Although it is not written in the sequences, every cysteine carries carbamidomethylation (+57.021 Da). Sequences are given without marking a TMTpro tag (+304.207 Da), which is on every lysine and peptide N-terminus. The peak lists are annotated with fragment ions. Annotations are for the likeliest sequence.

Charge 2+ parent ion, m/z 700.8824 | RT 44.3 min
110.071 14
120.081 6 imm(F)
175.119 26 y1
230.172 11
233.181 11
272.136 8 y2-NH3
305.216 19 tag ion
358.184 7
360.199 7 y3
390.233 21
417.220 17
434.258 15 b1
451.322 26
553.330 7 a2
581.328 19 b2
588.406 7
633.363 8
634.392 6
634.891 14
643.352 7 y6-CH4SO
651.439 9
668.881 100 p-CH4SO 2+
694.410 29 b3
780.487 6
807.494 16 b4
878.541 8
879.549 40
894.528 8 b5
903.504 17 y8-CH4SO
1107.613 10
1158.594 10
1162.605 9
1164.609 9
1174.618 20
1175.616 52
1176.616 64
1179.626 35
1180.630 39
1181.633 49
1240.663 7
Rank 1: EFLLSM[Oxidation]ANR
Confidence: confident, 99%
PTMs: oxidation on M6; Molecular formula: C55[13C]7H102N14[15N]2O18S; Monoisotopic mass: 1399.7454 Da; Precursor error: +3.4 ppm; Bond coverage: 7 of 8; Source protein: Peptidyl-prolyl cis-trans isomerase G (PPIG, Q13427); Organism: Homo sapiens; Stretches of unproven order: A7-N8

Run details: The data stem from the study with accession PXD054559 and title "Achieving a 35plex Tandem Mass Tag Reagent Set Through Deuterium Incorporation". Source organism: Homo sapiens. For digestion, trypsin was used. Peptides were fragmented with HCD.